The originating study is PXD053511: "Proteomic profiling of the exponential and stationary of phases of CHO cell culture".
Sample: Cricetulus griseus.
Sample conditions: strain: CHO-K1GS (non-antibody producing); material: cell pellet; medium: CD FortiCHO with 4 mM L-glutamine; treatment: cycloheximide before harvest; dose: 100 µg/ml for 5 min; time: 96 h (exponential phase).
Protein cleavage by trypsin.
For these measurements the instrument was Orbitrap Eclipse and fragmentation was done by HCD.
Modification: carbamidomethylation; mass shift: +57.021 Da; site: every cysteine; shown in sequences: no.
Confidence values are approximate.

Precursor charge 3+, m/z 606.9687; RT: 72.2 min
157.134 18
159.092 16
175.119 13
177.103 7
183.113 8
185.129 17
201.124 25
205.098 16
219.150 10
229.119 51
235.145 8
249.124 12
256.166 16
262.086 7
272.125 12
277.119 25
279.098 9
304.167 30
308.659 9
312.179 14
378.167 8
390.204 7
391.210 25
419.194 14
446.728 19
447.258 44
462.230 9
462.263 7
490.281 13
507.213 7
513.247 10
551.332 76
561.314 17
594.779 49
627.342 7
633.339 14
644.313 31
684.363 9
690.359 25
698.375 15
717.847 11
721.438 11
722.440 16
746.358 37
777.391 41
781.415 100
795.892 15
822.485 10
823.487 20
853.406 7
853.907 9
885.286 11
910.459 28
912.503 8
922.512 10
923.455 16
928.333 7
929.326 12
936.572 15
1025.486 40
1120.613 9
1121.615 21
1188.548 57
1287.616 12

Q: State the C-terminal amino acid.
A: R = arginine.

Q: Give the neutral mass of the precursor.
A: That works out to 1817.884 Da: (m/z − 1.00728) × 3.

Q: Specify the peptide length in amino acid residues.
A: Peptide length = 16 residues.

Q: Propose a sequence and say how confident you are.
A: {"IDVGFVYDEPGHAIMR": "99%"}

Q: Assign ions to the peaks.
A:
AI-CO internal 157.134
y1 175.119
GF-CO internal 177.103
AI internal 185.129
a2 201.124
GF internal 205.098
b2 229.119
DVG internal 272.125
YD internal 279.098
VGF internal 304.167
VYD internal 378.167
y7++ 391.210
DVGF internal 419.194
y8-H2O++ 446.728
y4 490.281
VYDE internal 507.213
y9++ 513.247
y10++ 594.779
y5 627.342
y11++ 644.313
y6 684.363
y12++ 717.847
y13++ 746.358
y7 781.415
y14++ 795.892
y15++ 853.406
y15++ iso1 853.907
y8 910.459
y9 1025.486
y10 1188.548
y11 1287.616